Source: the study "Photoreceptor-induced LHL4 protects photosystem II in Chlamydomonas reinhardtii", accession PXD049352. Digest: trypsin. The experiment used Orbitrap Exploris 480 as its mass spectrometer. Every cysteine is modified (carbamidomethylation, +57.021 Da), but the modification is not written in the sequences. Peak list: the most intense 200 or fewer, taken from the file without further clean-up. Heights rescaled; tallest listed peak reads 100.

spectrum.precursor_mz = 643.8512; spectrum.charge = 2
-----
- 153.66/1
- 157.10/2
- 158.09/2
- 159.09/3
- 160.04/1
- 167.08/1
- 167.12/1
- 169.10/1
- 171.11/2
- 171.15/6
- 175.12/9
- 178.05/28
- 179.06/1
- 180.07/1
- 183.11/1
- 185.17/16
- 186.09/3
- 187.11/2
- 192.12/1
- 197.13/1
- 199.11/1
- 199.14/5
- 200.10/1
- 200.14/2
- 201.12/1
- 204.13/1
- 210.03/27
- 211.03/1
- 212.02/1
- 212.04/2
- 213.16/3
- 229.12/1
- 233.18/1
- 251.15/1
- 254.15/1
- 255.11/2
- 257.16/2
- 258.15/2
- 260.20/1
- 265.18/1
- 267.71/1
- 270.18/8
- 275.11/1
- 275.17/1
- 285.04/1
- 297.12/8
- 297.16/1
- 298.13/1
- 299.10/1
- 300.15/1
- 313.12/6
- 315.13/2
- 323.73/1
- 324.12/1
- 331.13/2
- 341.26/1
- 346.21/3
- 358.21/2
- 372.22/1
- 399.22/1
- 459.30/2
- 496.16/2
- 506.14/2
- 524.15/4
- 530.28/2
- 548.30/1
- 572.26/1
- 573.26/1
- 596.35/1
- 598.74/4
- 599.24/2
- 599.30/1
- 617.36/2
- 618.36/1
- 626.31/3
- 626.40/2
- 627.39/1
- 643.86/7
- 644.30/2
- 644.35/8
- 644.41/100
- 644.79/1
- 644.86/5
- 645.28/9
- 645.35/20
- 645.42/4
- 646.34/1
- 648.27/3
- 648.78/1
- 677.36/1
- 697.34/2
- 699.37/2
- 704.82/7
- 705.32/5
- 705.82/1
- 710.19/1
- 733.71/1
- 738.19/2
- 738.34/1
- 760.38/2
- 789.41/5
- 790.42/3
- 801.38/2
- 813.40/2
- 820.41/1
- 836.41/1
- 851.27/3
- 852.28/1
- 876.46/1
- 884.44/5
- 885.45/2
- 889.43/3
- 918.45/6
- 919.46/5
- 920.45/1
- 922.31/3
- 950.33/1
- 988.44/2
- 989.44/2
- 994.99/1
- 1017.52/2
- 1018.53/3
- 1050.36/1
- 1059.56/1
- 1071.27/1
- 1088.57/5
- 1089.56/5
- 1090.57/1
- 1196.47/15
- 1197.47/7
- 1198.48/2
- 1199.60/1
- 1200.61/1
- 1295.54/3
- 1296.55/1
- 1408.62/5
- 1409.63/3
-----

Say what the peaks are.
175.12 (y(1)), 617.36 (y(5)), 789.41 (y(7)), 918.45 (y(8)), 1017.52 (y(9)), 1088.57 (y(10)), 199.14 (b(2)), 270.18 (b(3)), 158.09 (y(1)-17), 257.16 (y(2)-17), 171.15 (a(2)), 618.36 (y(5) 13C), 790.42 (y(7) 13C), 919.46 (y(8) 13C), 920.45 (y(8) 13C2), 1089.56 (y(10) 13C), 1090.57 (y(10) 13C2)

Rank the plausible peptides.
VVAVEGDTIEVR
Match confidence: 99%
Competing matches: nothing close

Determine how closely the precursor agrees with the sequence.
Taking 643.8512 as the calculated m/z, the error equals +0.1 ppm.

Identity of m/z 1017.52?
m/z 1017.52 corresponds to y(9), i.e. the last 9 residues (VEGDTIEVR), charge 1+.